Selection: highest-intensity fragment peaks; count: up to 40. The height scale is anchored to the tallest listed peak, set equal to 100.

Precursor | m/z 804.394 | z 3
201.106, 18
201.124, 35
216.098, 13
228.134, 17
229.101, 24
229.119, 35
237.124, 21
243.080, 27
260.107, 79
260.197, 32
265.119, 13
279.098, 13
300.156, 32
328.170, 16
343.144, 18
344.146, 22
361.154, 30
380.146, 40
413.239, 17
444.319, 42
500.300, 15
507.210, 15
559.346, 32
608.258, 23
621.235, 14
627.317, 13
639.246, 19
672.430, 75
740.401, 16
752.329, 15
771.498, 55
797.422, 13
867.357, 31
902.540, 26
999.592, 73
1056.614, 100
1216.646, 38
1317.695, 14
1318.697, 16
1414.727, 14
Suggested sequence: MQTYDIDLNTC[Carbamidomethyl]GPMVLDALIK (0.99)
Modified residues: carbamidomethylation on C11 | Chemical formula: C104H171N25O34S3 | Monoisotopic mass: 2410.1582 Da | Intensity explained: 94% | Backbone bonds with an ion: 15 of 20 | Order taken from the database: M1-Q2, Y4-D5, L8-N9, A18-L19, I20-K21
Labelled peaks:
ion	m/z
PM-28 internal	201.106
DI-28 internal	201.124
NT internal	216.098
LN internal	228.134
PM internal	229.101
DI internal	229.119
TY-28 internal	237.124
b2-17	243.080
b2	260.107
y2	260.197
TY internal	265.119
YD internal	279.098
LDA internal	300.156
PMV internal	328.170
b3-18	343.144
DID internal	344.146
b3	361.154
TYD internal	380.146
LDAL internal	413.239
y4	444.319
y9^2	500.300
YDID internal	507.210
y5	559.346
b5-18	621.235
PMVLDA internal	627.317
b5	639.246
y6	672.430
b6	752.329
y7	771.498
b7	867.357
y8	902.540
y9	999.592
y10	1056.614
y11	1216.646
y12	1317.695
y12 M+1	1318.697

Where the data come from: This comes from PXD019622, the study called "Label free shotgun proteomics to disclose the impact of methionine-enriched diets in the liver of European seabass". Source organism: Dicentrarchus labrax. Sample details: material: liver; time: 85 days of feeding. Protein cleavage by trypsin. The data come from Q Exactive.